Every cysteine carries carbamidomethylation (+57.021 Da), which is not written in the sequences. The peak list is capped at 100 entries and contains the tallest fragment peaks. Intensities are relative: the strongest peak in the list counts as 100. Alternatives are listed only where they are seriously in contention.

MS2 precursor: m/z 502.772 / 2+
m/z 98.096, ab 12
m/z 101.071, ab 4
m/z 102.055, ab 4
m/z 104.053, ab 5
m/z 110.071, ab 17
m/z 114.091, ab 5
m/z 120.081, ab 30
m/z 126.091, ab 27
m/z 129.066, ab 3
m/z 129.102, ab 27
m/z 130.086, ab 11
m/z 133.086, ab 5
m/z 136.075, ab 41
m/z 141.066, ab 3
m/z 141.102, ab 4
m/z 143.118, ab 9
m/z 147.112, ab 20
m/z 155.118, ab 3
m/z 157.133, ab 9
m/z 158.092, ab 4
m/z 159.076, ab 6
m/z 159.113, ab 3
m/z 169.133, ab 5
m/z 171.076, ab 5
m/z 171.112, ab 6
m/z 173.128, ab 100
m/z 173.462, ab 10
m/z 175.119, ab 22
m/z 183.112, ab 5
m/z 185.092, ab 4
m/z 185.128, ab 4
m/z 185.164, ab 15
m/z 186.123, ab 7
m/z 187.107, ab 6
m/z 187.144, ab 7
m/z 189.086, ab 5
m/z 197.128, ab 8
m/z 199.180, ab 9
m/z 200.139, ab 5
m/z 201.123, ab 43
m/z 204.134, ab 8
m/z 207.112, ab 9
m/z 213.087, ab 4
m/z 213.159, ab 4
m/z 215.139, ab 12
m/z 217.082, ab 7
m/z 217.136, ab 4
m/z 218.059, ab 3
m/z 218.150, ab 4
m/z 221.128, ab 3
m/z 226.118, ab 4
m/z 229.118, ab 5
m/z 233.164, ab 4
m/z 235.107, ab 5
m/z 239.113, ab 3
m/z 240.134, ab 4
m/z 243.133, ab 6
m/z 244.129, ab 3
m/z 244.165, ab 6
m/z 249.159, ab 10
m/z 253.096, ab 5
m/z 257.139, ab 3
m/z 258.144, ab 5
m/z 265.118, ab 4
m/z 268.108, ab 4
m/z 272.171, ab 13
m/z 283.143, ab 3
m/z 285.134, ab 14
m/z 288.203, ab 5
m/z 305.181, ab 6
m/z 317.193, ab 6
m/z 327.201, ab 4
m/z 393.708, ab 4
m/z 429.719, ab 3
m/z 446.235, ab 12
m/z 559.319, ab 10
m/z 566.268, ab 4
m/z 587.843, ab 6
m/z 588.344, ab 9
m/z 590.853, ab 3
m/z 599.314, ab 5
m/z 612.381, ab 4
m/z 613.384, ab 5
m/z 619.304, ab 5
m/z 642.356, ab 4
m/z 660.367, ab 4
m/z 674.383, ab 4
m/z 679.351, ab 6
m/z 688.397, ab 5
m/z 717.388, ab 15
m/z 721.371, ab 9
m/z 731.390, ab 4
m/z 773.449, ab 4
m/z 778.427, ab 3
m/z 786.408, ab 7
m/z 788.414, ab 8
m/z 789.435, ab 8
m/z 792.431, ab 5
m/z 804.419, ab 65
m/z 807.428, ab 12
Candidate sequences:
* SLSGTIEAAR, 99%
Mods: none; Matched intensity: 33%; Cleavages seen: 6 of 9; Observed mass: 1003.529 Da; Stretches of unproven order: S1-L2, T5-I6
Peak assignments: imm. E 102.055, y1-NH3 158.092, a2 173.128, y1 175.119, b2-H2O 183.112, b2 201.123, internal-LSG-H2O 240.134, internal-LSG 258.144, y3 317.193, y8-H2O^2+ 393.708, y4 446.235, y6-H2O 642.356, y6 660.367, y7 717.388, y8-H2O 786.408, y8 804.419

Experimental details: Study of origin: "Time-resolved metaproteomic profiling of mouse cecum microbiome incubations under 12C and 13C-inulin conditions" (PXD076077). Proteolysis: trypsin. The spectra come from Orbitrap Fusion, and fragmentation was by HCD.